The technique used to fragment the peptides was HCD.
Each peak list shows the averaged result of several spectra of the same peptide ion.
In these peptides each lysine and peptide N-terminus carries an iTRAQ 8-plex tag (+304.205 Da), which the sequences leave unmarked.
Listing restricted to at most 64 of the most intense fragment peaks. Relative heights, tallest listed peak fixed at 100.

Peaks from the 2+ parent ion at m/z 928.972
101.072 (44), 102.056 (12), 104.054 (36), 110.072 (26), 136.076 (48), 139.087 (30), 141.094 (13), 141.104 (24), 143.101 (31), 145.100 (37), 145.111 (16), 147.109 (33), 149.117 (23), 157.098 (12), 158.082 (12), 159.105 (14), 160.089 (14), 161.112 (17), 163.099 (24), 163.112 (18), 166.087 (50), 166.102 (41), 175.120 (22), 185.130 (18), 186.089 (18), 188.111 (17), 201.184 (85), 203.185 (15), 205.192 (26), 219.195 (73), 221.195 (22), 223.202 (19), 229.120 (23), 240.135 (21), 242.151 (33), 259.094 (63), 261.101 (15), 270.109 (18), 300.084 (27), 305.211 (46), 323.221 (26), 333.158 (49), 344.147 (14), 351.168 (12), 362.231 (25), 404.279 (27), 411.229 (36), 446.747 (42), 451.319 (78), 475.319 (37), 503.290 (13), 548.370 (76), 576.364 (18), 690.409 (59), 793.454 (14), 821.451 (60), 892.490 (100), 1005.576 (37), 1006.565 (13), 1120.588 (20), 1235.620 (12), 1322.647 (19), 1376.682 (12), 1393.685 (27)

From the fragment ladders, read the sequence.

The precursor m/z of 928.972 at charge 2+ translates to a neutral mass of 1855.929 Da.

Start at 1.007 (a proton) and follow the b series from the N-terminus:
b1 362.231: +361.224 = G with the terminal +304.21
b2 475.319: +113.088 = L/I
b3 576.364: +101.045 = T
b4 690.409: +114.045 = N
b5 821.451: +131.042 = M
b6 892.490: +71.039 = A
b7 1005.576: +113.086 = L/I
b8 1120.588: +115.012 = D
b9 1235.620: +115.032 = D
b10 1322.647: +87.027 = S
b11 1393.685: +71.038 = A
Step from the final b ion to the whole peptide (MH+ - H2O): 445.24 = a gap that this step does not resolve

Sequence with mass gaps: GLTNMALDDSA[445.24]. L stands for leucine or isoleucine, which have the same mass.

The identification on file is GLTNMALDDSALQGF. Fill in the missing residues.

LQGF weighs 445.233, for the gap of 445.24.
Calculated mass 1855.929 Da; observed 1855.929 Da.

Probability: 0.99
Fragment annotation:
101.072	imm(Q)
104.054	imm(M)
166.087	y_1
305.211	intact tag
333.158	y_3-H2O
344.147	int. LDD
351.168	y_3
362.231	b_1
475.319	b_2
548.370	a_3
576.364	b_3
690.409	b_4
793.454	a_5
821.451	b_5
892.490	b_6
1005.576	b_7
1006.565	b_7+i
1120.588	b_8
1235.620	b_9
1322.647	b_10
1376.682	b_11-NH3
1393.685	b_11